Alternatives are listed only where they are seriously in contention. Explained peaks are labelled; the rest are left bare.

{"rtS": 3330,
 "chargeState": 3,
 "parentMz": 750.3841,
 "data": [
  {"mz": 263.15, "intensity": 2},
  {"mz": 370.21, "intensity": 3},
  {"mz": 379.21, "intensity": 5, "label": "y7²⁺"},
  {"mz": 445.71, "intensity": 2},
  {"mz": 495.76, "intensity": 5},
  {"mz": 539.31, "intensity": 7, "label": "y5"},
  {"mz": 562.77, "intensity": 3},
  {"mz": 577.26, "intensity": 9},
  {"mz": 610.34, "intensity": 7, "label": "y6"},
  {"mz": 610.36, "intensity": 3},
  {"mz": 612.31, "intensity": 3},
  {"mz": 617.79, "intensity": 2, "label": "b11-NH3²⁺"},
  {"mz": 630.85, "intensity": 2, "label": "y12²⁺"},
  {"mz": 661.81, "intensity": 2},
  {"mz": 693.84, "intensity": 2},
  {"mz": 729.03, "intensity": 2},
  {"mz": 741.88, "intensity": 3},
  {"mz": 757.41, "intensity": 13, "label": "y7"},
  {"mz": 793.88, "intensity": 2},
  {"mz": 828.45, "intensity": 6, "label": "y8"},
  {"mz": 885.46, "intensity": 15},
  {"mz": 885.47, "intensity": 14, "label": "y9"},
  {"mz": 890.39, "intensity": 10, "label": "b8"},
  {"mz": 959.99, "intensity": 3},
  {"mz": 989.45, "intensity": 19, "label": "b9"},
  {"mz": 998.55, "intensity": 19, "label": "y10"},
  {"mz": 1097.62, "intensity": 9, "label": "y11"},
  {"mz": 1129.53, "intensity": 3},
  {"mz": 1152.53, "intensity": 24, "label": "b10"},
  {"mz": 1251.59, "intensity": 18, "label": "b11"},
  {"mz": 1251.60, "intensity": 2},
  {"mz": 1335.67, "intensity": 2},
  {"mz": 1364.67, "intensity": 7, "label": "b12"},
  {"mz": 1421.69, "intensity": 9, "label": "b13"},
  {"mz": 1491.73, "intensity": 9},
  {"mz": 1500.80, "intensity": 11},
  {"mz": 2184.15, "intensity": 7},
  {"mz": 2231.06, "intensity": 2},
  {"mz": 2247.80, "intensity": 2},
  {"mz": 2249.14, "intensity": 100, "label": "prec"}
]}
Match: M[Oxidation]LAKEGDEVYVLGAFAGLHGR (confidence 0.90)
Modified residues: oxidation on M1
Calculated monoisotopic mass: 2248.1310 Da
Mass error: -0.3 ppm
Source protein: Vanin 2 (VNN2, F1N3U5)
Taxon: Bos taurus

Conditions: Sample species: Bos taurus. Conditions of this sample: material: feces; setting: rewilded free-ranging herd, forest and coastal foraging; extract: microbial cell protein, in-gel tryptic digest. Protein digestion was performed with trypsin. Data acquired on timsTOF Pro.